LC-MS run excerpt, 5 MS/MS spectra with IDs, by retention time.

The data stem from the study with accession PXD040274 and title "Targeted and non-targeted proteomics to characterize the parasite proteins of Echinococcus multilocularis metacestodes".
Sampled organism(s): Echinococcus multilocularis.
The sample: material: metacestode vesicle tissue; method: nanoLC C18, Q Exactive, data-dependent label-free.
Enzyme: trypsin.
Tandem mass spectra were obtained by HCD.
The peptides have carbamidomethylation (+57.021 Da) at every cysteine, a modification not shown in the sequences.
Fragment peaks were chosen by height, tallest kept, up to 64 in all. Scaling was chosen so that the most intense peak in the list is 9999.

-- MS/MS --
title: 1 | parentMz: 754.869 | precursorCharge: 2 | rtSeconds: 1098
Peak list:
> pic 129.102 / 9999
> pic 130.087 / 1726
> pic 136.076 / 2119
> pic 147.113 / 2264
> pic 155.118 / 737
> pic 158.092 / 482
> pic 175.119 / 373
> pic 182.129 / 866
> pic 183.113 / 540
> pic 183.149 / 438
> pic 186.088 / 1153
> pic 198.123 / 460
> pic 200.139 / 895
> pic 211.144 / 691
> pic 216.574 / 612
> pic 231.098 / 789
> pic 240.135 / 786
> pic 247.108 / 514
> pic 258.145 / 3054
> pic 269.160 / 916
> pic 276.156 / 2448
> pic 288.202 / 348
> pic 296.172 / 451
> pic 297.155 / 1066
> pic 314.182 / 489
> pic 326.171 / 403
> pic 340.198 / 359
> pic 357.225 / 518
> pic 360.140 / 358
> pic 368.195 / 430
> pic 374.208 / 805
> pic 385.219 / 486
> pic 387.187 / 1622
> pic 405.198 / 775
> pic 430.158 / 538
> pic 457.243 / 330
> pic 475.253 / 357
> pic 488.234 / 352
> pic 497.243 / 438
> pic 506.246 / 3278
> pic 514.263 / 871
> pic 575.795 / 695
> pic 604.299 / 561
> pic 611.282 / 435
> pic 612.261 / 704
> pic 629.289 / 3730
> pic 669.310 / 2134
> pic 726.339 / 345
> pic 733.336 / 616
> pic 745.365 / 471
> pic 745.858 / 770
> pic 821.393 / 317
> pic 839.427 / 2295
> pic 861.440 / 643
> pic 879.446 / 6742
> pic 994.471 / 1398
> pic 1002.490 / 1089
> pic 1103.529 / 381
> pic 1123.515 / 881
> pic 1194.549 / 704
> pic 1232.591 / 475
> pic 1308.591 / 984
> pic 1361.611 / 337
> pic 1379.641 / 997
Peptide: KANAEDPLYTEEK as its M+1 isotope
P(correct): 0.99
Calculated mass: 1506.7202 Da | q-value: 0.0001 | Protein match: Vacuolar protein sorting associated protein VTA1 (A0A068YAL4) | Residues: 68-80
Identified fragments: [(129.102, "y1-H2O+"), (130.087, "y1-NH3+"), (136.076, "immonium Y"), (147.113, "y1+"), (158.092, "int(AN-CO)"), (182.129, "b2-H2O+"), (183.113, "b2-NH3+"), (183.149, "int(PL-CO)"), (186.088, "int(AN)"), (200.139, "b2+"), (211.144, "int(PL)"), (231.098, "int(TE)"), (258.145, "y2-H2O+"), (276.156, "y2+"), (296.172, "b3-H2O+"), (297.155, "b3-NH3+"), (314.182, "b3+"), (326.171, "int(DPL)"), (357.225, "a4+"), (360.140, "int(TEE)"), (368.195, "b4-NH3+"), (374.208, "int(PLY)"), (385.219, "b4+"), (387.187, "y3-H2O+"), (405.198, "y3+"), (430.158, "int(NAED)"), (475.253, "int(PLYT)"), (488.234, "y4-H2O+"), (506.246, "y4+"), (514.263, "b5+"), (604.299, "int(PLYTE)"), (611.282, "b6-H2O+"), (612.261, "b6-NH3+"), (629.289, "b6+"), (669.310, "y5+"), (726.339, "b7+"), (733.336, "int(PLYTEE)"), (745.365, "prec-H2O++"), (745.858, "prec-NH3++"), (839.427, "b8+"), (861.440, "y7-H2O+"), (879.446, "y7+"), (994.471, "y8+"), (1002.490, "b9+"), (1103.529, "b10+"), (1123.515, "y9+"), (1194.549, "y10+"), (1232.591, "b11+"), (1308.591, "y11+"), (1361.611, "b12+"), (1379.641, "y12+")]

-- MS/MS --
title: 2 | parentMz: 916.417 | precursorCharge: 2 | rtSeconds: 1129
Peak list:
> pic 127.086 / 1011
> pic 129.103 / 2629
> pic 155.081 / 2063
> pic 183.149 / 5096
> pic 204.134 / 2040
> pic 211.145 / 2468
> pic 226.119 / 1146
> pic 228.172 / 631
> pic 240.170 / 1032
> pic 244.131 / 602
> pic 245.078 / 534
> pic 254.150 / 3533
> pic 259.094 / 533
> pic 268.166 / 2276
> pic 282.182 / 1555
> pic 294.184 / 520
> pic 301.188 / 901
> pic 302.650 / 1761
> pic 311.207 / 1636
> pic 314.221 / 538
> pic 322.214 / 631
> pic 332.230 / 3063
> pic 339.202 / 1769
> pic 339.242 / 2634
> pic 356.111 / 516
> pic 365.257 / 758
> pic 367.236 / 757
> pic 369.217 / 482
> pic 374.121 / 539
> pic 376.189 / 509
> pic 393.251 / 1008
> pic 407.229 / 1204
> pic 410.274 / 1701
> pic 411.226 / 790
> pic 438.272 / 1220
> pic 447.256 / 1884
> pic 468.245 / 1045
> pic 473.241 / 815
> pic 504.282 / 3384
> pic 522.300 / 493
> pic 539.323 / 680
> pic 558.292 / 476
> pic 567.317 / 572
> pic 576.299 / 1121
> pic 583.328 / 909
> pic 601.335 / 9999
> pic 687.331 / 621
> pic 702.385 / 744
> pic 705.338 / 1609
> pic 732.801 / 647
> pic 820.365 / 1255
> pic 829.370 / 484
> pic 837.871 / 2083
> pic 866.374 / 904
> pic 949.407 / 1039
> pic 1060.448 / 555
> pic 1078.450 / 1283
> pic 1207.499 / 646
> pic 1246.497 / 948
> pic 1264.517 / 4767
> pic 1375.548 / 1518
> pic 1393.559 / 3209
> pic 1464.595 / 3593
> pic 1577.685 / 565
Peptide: VGPLAEGEEEDEEDKGK as its M+1 isotope
P(correct): 0.99
Calculated mass: 1829.8167 Da | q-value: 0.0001 | Protein match: Nuclear migration protein nudC (EmuJ_000463400, A0A068Y2R1) | Residues: 159-175
Identified fragments: [(127.086, "int(GP-CO)"), (129.103, "a2+"), (155.081, "int(GP)"), (183.149, "int(PL-CO)"), (204.134, "y2+"), (211.145, "int(PL)"), (244.131, "int(DK)"), (245.078, "int(ED)"), (254.150, "b3+"), (259.094, "int(EE)"), (268.166, "int(GPL)"), (282.182, "int(PLA)"), (314.221, "y3-H2O+"), (332.230, "y3+"), (339.202, "int(GPLA)"), (339.242, "a4+"), (356.111, "int(EED-H2O)"), (367.236, "b4+"), (374.121, "int(EED)"), (410.274, "a5+"), (411.226, "int(PLAE)"), (438.272, "b5+"), (447.256, "y4+"), (468.245, "int(PLAEG)"), (558.292, "y5-H2O+"), (567.317, "b6+"), (576.299, "y5+"), (687.331, "y6-H2O+"), (705.338, "y6+"), (732.801, "y13++"), (820.365, "y7+"), (837.871, "y15++"), (866.374, "y16++"), (949.407, "y8+"), (1060.448, "y9-H2O+"), (1078.450, "y9+"), (1207.499, "y10+"), (1246.497, "y11-H2O+"), (1264.517, "y11+"), (1375.548, "y12-H2O+"), (1393.559, "y12+"), (1464.595, "y13+"), (1577.685, "y14+")]

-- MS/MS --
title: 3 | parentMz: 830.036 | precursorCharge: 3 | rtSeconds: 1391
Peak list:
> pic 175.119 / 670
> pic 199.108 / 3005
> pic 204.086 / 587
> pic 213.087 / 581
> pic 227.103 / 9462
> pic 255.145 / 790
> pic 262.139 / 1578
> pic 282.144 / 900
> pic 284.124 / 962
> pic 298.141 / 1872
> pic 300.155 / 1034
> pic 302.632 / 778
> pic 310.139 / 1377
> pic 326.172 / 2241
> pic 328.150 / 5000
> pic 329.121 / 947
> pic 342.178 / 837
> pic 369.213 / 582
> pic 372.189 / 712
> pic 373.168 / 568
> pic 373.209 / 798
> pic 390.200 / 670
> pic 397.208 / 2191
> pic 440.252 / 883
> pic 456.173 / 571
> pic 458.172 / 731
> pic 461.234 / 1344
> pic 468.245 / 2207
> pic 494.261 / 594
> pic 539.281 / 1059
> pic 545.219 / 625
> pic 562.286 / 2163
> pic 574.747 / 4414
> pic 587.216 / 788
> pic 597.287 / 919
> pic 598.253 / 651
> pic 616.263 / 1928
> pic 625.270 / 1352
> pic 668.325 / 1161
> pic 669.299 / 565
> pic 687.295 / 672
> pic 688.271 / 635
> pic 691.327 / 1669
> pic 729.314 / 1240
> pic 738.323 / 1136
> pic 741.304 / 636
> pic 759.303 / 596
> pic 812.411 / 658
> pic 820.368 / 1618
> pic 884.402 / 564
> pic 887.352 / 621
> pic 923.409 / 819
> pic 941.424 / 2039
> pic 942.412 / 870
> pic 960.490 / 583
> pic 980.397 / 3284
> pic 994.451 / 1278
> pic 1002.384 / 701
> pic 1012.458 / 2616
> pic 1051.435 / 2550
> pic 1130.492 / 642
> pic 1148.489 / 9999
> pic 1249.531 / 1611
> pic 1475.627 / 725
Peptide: APEVAAETDGAPETPACEETAQDK as its M+1 isotope
P(correct): 0.99
Calculated mass: 2486.0755 Da | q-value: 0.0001 | Protein match: Expressed conserved protein (EmuJ_000907000, A0A068YDP8) | Residues: 8-31
Identified fragments: [(199.108, "int(TP)"), (227.103, "int(PE)"), (262.139, "y2+"), (282.144, "int(EVA-H2O)"), (298.141, "b3+"), (300.155, "int(EVA)"), (310.139, "int(PET-H2O)"), (326.172, "int(PEV)"), (328.150, "int(PET)"), (369.213, "a4+"), (372.189, "y3-H2O+"), (373.168, "y3-NH3+"), (390.200, "y3+"), (397.208, "b4+"), (440.252, "a5+"), (458.172, "int(PACE)"), (461.234, "y4+"), (468.245, "b5+"), (539.281, "b6+"), (562.286, "y5+"), (574.747, "y10++"), (587.216, "int(PACEE)"), (597.287, "int(PEVAAE)"), (616.263, "y11-H2O++"), (625.270, "y11++"), (668.325, "b7+"), (691.327, "y6+"), (729.314, "y13-H2O++"), (738.323, "y13++"), (820.368, "y7+"), (884.402, "b9+"), (923.409, "b10-H2O+"), (941.424, "b10+"), (980.397, "y8+"), (994.451, "b11-H2O+"), (1012.458, "b11+"), (1051.435, "y9+"), (1130.492, "y10-H2O+"), (1148.489, "y10+"), (1249.531, "y11+"), (1475.627, "y13+")]

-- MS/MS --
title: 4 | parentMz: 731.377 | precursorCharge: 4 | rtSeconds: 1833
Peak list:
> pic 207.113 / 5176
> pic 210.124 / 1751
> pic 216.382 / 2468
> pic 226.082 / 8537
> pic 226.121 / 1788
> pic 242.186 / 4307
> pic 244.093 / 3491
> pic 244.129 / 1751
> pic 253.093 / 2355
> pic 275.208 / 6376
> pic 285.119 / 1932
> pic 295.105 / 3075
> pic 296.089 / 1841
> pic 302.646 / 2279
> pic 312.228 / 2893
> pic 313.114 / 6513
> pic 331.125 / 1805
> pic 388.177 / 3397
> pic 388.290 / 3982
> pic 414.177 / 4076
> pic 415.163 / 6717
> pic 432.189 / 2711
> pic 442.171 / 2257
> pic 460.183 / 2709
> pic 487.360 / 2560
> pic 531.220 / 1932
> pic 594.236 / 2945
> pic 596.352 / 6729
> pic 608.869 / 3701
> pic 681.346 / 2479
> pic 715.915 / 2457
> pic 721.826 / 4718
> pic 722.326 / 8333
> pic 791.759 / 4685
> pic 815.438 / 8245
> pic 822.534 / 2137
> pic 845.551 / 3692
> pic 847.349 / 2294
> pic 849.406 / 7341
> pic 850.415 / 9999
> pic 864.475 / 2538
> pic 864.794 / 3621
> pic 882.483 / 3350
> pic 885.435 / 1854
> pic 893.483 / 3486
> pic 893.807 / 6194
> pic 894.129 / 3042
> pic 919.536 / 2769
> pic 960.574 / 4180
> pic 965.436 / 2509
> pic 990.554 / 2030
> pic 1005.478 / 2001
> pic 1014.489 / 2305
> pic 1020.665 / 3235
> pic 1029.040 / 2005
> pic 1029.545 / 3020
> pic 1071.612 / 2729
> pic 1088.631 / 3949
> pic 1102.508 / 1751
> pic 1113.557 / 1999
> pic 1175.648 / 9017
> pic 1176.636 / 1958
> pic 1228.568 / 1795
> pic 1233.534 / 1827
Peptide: ENSFACRPPVGFEVDKQDGTSIVLKK as its M+1 isotope
P(correct): 0.99
Calculated mass: 2920.4753 Da | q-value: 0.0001 | Protein match: Complement component 1 Q subcomponent binding (EmuJ_000940000, A0A068YH94) | Residues: 64-89
Identified fragments: [(226.082, "b2-H2O+"), (244.093, "b2+"), (275.208, "y2+"), (313.114, "b3-H2O+"), (331.125, "b3+"), (388.177, "int(ACR)"), (388.290, "y3+"), (460.183, "b4-H2O+"), (487.360, "y4+"), (531.220, "b5-H2O+"), (608.869, "y11++"), (715.915, "y13++"), (791.759, "y21+++"), (815.438, "y22+++"), (845.551, "y8+"), (847.349, "b7-H2O+"), (882.483, "y16++"), (960.574, "y9+"), (1071.612, "y10-NH3+"), (1088.631, "y10+")]

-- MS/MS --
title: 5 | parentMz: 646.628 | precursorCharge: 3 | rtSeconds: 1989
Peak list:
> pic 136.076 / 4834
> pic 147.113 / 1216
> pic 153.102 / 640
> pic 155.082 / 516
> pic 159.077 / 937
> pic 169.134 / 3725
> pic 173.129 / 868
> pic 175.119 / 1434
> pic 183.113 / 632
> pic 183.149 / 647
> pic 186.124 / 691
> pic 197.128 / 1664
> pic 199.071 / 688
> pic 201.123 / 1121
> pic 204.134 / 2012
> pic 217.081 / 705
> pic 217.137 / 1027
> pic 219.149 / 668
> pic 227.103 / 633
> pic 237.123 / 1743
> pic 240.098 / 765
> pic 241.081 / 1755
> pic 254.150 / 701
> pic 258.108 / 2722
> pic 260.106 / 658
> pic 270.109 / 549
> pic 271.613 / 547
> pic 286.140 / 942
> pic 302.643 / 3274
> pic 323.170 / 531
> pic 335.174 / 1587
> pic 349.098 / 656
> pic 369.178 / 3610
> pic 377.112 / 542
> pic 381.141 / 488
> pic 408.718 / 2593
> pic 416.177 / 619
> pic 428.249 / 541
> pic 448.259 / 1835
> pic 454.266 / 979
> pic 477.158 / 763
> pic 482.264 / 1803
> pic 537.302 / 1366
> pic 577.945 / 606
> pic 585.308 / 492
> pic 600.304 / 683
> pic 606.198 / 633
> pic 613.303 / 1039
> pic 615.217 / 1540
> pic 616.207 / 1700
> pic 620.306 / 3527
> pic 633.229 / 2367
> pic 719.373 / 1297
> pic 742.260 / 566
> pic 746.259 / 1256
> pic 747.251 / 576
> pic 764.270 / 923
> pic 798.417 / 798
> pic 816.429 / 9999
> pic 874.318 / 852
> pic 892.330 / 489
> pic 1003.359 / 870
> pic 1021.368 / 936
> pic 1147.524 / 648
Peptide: QASECGMQEVPVGDLMGK as its M+2 isotope
P(correct): 0.99
Calculated mass: 1934.8536 Da | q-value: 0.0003 | Protein match: Spectrin alpha actinin (EmuJ_000151600, A0A087VZH0) | Residues: 968-985
Identified fragments: [(147.113, "y1+"), (159.077, "int(AS)"), (169.134, "int(VP-CO)"), (186.124, "y2-H2O+"), (197.128, "int(VP)"), (199.071, "int(SE-H2O)"), (204.134, "y2+"), (217.081, "int(SE)"), (240.098, "int(QE-H2O)"), (254.150, "int(PVG)"), (258.108, "int(QE)"), (260.106, "int(MQ)"), (270.109, "b3-NH3+"), (286.140, "int(GDL)"), (335.174, "y3+"), (349.098, "int(CGM)"), (369.178, "int(PVGD)"), (377.112, "int(SEC)"), (408.718, "y8++"), (416.177, "b4+"), (448.259, "y4+"), (477.158, "int(CGMQ)"), (482.264, "int(PVGDL)"), (613.303, "int(PVGDLM)"), (615.217, "b6-H2O+"), (616.207, "b6-NH3+"), (620.306, "y6+"), (633.229, "b6+"), (719.373, "y7+"), (746.259, "b7-H2O+"), (764.270, "b7+"), (798.417, "y8-H2O+"), (816.429, "y8+"), (874.318, "b8-H2O+"), (892.330, "b8+"), (1003.359, "b9-H2O+"), (1021.368, "b9+")]